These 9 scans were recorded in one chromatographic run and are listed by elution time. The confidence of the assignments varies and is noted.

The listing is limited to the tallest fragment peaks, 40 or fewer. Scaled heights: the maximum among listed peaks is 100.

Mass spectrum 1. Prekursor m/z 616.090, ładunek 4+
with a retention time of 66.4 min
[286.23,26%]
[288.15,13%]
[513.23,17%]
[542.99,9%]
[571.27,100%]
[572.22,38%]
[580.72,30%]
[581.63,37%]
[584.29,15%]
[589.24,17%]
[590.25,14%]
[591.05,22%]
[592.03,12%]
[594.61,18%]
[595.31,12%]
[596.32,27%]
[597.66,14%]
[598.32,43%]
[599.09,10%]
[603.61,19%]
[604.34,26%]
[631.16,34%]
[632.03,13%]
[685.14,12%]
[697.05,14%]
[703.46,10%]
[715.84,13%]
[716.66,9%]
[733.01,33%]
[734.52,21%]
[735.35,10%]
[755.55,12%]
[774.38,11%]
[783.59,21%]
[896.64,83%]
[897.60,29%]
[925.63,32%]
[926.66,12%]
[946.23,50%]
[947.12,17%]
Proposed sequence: (cam)-ARDIVPGDIVEVAVGDKVPADLR 35%; none of these 65%
Measured neutral mass: 2460.331 Da
Peak labels: 571.27 is y5 | 896.64 is b17²⁺ | 946.23 is b18²⁺ | 598.32 is b17³⁺ | 572.22 is y5 isotope | 631.16 is b18³⁺ | 925.63 is y18²⁺ | 286.23 is y5²⁺ | 734.52 is y14²⁺ | 513.23 is b4 | 697.05 is b13²⁺ | 288.15 is y2 | 685.14 is y13²⁺ | 595.31 is b5-NH3

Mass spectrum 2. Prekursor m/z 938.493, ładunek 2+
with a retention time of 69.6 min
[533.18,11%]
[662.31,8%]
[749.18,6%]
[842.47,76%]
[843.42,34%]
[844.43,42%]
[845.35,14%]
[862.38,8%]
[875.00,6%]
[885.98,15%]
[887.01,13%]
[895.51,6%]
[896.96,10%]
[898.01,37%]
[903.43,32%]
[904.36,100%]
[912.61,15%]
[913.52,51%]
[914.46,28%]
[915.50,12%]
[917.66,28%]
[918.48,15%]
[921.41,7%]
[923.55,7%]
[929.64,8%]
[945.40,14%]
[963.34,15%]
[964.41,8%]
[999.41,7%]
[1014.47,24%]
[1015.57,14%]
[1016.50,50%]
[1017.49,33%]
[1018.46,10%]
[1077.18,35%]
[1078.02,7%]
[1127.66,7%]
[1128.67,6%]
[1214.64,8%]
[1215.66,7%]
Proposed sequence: (cam)-SIQEFSLTAPLVAESAR 30%; none of these 70%
Measured neutral mass: 1874.971 Da
Peak labels: 842.47 is y8 | 913.52 is y9 | 1016.50 is b9-H2O | 844.43 is b7-H2O | 843.42 is y8 isotope | 1017.49 is b9-H2O isotope | 914.46 is y9 isotope | 1014.47 is y10 | 963.34 is b8 | 945.40 is b8-H2O | 1015.57 is y10 isotope | 533.18 is y5 | 1214.64 is y12 | 862.38 is b7 | 964.41 is b8 isotope | 662.31 is b5 | 929.64 is p-H2O²⁺ | 1215.66 is y12 isotope | 1127.66 is y11 | 749.18 is b6 | 895.51 is y9-H2O

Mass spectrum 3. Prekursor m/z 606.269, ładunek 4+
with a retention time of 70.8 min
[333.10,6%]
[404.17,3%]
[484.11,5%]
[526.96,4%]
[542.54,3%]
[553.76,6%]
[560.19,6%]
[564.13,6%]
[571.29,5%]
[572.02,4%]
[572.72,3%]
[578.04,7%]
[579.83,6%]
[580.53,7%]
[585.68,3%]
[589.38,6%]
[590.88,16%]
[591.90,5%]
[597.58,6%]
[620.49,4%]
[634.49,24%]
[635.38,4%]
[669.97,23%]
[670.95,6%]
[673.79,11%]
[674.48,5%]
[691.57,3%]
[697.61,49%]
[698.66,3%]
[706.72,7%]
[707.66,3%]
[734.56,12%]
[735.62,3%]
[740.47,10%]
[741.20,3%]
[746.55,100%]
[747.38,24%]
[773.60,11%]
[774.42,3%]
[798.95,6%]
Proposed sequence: NAFAC(cam)FDEEASGFIHEDH(cam)LR 30%; NAFAC(cam)FDEEASGFIH(cam)EDHLR 20%; NAFAC(cam)FDEEASGFIHED(cam)HLR 10%; NAFAC(cam)FDEEASGFIHE(cam)DHLR 5%; none of these 35%
The site of the modification is ambiguous.
Measured neutral mass: 2421.047 Da
Peak labels under the best match: 746.55 is y18³⁺ | 697.61 is y17³⁺ | 634.49 is y10²⁺ | 669.97 is y11²⁺ | 590.88 is y9²⁺ | 734.56 is y12²⁺ | 673.79 is y16³⁺ | 740.47 is y18-H2O³⁺ | 564.13 is b5 | 333.10 is b3 | 798.95 is y13²⁺ | 404.17 is b4

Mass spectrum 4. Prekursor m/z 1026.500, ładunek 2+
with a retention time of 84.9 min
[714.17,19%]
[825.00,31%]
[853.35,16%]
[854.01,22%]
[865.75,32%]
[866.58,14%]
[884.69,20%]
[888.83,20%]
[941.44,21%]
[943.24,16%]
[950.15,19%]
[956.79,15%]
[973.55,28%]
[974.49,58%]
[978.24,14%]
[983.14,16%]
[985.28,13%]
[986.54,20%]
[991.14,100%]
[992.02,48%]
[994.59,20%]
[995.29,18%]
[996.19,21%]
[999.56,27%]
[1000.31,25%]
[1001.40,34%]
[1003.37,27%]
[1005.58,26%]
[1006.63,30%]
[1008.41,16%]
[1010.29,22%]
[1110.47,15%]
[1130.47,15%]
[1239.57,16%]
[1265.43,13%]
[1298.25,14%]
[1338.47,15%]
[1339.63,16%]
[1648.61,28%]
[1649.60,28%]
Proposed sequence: (cam)-AFGAPNVVEDEIDQYLSK 25%; none of these 75%
Measured neutral mass: 2050.985 Da
Peak labels: 825.00 is y14²⁺ | 1649.60 is y14 isotope | 1648.61 is y14 | 888.83 is y16²⁺ | 714.17 is b7 | 995.29 is y8 | 1239.57 is y10 | 1110.47 is y9 | 1338.47 is y11 | 978.24 is y8-NH3

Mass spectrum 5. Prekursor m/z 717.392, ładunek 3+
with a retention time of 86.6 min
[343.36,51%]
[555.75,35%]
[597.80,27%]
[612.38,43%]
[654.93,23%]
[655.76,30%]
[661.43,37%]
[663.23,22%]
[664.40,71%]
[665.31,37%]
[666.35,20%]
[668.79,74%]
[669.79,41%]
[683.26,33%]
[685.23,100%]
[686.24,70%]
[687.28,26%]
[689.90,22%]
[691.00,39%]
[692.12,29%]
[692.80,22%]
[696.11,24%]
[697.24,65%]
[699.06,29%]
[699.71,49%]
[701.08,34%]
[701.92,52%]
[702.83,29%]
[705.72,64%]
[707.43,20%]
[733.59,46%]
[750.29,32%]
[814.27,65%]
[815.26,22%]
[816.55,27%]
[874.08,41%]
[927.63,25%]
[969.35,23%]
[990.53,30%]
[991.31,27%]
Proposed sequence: MLTAVQEISHLIEPLASAAR 75%; none of these 25%
Measured neutral mass: 2149.154 Da
Peak labels: 685.23 is y7 | 668.79 is b12²⁺ | 814.27 is y8 | 343.36 is y7²⁺ | 733.59 is b13²⁺ | 612.38 is b11²⁺ | 874.08 is b16²⁺ | 555.75 is b10²⁺ | 927.63 is y9 | 815.26 is y8 isotope

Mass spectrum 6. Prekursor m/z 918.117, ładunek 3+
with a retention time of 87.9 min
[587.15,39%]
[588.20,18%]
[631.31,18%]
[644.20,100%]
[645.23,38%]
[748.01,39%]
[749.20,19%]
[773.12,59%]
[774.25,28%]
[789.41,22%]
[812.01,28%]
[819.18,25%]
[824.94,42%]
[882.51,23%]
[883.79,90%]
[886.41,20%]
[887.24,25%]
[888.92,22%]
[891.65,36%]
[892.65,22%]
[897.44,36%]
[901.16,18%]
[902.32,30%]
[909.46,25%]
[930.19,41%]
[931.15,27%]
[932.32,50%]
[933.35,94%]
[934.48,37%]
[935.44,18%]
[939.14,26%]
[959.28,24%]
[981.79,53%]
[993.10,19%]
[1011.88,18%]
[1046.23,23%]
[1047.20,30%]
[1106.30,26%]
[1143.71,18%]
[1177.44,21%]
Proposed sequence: SADFVVEAIGDDVGTLGFSVE(cam)GPSQAK 20%; SADFVVEAIGDDVGTLGFSVEGPSQAK(cam) 5%; none of these 75%
The site of the modification is ambiguous.
Measured neutral mass: 2751.329 Da
Peak labels under the best match: 773.12 is y7 | 932.32 is b9 | 824.94 is y16²⁺ | 587.15 is y6 | 897.44 is b18²⁺ | 774.25 is y7 isotope | 1106.30 is y10 | 819.18 is b8 | 959.28 is y9 | 882.51 is y17²⁺ | 588.20 is y6 isotope

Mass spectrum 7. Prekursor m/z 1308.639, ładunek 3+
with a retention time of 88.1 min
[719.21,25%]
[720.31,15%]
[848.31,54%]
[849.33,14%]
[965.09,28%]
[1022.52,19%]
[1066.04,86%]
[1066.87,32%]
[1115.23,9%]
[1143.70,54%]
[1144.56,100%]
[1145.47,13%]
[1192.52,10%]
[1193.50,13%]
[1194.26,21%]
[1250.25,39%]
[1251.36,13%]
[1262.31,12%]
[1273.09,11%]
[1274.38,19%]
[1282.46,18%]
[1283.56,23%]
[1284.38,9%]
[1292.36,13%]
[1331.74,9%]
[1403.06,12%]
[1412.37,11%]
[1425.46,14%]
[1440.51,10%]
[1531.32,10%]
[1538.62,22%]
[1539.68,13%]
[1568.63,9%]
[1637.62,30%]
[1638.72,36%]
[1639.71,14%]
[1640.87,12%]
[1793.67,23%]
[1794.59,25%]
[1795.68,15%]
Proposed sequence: ALC(cam)GFTEAAAQAAYLVGVSDPN(deam)SQAGQQGLVEPTQFAR 25%; ALC(cam)GFTEAAAQAAYLVGVSDPNSQ(deam)AGQQGLVEPTQFAR 20%; ALC(cam)GFTEAAAQAAYLVGVSDPNSQAGQQ(deam)GLVEPTQFAR 15%; ALC(cam)GFTEAAAQAAYLVGVSDPNSQAGQ(deam)QGLVEPTQFAR 15%; none of these 25%
The site of the modification is ambiguous.
Measured neutral mass: 3922.895 Da
Peak labels under the best match: 1066.04 is y20²⁺ | 1143.70 is y22²⁺ | 848.31 is y7 | 1250.25 is y24²⁺ | 1637.62 is b16 or y32²⁺ | 965.09 is y18²⁺ | 719.21 is y6 | 1794.59 is b18 isotope | 1793.67 is b18 | 1538.62 is b15 | 1022.52 is y19²⁺ | 720.31 is y6 isotope | 849.33 is y7 isotope | 1425.46 is b14 | 1539.68 is b15 isotope | 1193.50 is y23²⁺ | 1403.06 is y27²⁺ | 1262.31 is b13 | 1115.23 is y21²⁺ | 1331.74 is y25²⁺

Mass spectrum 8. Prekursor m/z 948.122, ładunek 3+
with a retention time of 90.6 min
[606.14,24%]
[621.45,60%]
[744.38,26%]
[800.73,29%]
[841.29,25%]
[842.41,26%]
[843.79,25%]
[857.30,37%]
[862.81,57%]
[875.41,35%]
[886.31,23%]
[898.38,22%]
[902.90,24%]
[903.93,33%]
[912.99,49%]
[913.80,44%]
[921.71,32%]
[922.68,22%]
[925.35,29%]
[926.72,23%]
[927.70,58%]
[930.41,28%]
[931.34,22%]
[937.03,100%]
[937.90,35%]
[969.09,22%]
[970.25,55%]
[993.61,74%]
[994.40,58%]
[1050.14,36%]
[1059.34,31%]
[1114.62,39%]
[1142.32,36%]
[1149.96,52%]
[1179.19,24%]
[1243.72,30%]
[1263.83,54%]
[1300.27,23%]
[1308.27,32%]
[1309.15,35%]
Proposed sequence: (cam)-GIEEEEILPGFILC(cam)DLNNLC(cam)HSGR 30%; none of these 70%
Measured neutral mass: 2841.344 Da
Peak labels: 937.03 is y16²⁺ | 993.61 is y17²⁺ | 857.30 is b7 | 1050.14 is y18²⁺ | 1308.27 is y22²⁺ | 1243.72 is y21²⁺ | 744.38 is b6 | 1179.19 is y20²⁺

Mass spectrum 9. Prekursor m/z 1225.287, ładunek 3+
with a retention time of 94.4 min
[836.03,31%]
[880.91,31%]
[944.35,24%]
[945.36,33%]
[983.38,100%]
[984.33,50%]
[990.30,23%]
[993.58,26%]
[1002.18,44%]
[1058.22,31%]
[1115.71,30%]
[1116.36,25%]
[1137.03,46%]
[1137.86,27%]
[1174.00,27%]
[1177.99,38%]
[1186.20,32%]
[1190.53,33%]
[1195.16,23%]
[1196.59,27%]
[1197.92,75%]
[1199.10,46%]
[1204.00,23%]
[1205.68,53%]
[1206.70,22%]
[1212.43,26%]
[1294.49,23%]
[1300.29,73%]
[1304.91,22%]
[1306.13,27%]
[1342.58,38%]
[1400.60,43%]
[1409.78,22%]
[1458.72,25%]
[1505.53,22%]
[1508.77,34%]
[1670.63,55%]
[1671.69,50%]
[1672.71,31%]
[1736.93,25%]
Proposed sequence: GYRSPLSAASPAELPTEGAFPDGVEDISTLLADVAR with an M+1 precursor 90%
Measured neutral mass: 3672.839 Da (M+1 peak)
Peak labels: 1670.63 is y16 | 1671.69 is y16 isotope | 1137.03 is y22²⁺ | 1002.18 is b20²⁺ | 1400.60 is b14 | 1342.58 is y26²⁺ | 945.36 is y9 | 1186.20 is b24²⁺ | 1058.22 is y10 | 836.03 is y16²⁺ | 1458.72 is y14 or b29²⁺ | 990.30 is b10

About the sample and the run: enzyme=trypsin. Ions fragmented via CID. Low-resolution MS/MS; allow 0.5 m/z on fragment masses.